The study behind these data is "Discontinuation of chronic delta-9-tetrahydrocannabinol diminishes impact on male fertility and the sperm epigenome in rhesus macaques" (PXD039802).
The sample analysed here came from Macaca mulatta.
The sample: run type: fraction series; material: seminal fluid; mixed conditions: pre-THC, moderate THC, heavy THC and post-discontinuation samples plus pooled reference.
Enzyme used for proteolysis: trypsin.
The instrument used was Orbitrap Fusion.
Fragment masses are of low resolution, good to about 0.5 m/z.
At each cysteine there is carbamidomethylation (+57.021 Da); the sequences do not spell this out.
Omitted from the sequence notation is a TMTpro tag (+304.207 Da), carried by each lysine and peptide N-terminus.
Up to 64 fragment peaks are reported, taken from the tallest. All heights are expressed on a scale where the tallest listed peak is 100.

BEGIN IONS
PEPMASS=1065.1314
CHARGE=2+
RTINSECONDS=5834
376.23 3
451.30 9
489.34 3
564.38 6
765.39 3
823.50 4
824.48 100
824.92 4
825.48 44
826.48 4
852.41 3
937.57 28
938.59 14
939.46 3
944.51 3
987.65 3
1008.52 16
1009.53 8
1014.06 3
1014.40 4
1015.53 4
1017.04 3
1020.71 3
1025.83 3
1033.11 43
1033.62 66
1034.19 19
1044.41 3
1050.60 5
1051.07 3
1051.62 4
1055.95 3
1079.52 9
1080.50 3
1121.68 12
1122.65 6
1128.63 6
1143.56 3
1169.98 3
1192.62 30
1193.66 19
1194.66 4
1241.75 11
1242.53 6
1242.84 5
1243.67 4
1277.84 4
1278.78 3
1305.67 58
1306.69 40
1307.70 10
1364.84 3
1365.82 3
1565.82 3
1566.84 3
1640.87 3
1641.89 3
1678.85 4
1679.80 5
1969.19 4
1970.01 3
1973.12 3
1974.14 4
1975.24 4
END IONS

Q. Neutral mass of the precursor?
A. 2128.248 Da, the result of (m/z minus 1.00728) times 2.

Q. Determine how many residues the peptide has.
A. It has 14 residues.

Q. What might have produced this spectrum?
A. AIM(+15.99)ESGVAIIPYLK
Probability: 99%

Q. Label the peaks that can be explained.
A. b1 (376.23), y1 (451.30), b2 (489.34), y2 (564.38), b4 (765.39), y4 (824.48), b5 (852.41), y5 (937.57), y5 13C (938.59), b7 (1008.52), b7 13C (1009.53), y6-17 (1033.62), y6 (1050.60), b8 (1079.52), b8 13C (1080.50), y7 (1121.68), y7 13C (1122.65), b9 (1192.62), b9 13C (1193.66), y9 (1277.84), y9 13C (1278.78), b10 (1305.67), b10 13C (1306.69), y10 (1364.84), y10 13C (1365.82), b12 (1565.82), b12 13C (1566.84), y12 (1640.87), y12 13C (1641.89), b13 (1678.85), b13 13C (1679.80)